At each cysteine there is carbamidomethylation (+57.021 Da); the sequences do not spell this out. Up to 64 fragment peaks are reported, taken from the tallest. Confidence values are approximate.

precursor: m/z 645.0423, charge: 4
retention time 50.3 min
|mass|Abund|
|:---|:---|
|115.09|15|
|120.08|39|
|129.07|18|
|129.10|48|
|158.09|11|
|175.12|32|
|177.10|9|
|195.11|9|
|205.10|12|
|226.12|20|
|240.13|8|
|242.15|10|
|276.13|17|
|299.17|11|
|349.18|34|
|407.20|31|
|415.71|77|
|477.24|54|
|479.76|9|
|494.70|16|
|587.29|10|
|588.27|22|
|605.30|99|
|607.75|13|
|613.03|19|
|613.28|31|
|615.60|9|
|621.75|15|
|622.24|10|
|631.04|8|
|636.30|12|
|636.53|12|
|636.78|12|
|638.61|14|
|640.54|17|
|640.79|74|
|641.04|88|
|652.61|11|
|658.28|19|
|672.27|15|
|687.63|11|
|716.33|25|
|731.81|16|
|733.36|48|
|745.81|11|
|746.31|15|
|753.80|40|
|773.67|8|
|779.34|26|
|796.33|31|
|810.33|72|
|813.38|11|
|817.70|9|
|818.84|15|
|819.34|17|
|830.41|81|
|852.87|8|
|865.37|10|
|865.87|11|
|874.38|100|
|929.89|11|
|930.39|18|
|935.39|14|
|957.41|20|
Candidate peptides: {"GAIGFAFPGCPETFEKPQQQSSR with a calcium ion in place of two protons (+37.947 Da) (unlocalised)": "90%"}
Fragment annotation:
b16²⁺ 874.38
y5 605.30
parent-NH3⁴⁺ 13C 641.04
y7 830.41
y7²⁺ 415.71
parent-NH3⁴⁺ 640.79
y4 477.24
y6 733.36
imm F 120.08
y3 349.18
y1 175.12
y21⁴⁺ 13C 613.28
y7-NH3²⁺ 407.20
y20³⁺ 779.34
y6-NH3 716.33
y5-NH3 588.27
y16²⁺ 957.41
internal PQ 226.12
y21⁴⁺ 613.03
b2 129.07
parent-H2O⁴⁺ 640.54
internal GFA 276.13
y16³⁺ 638.61
internal GF 205.10
y7-NH3 813.38
y1-NH3 158.09
b16-NH3²⁺ 865.87
b4 299.17
y17³⁺ 687.63
b3 242.15
y5-H2O 587.29
b16-H2O²⁺ 865.37
internal GF-CO 177.10
y8²⁺ 479.76

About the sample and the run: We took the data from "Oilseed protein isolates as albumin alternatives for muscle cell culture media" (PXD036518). Sample details: organism: Glycine max; material: soybean protein isolate; extract: alkaline extraction, acid precipitation, soluble at pH 7.2, ultrafiltration 3 kDa. Digestion: trypsin. MS instrument: Orbitrap Exploris 480 | fragmentation: HCD.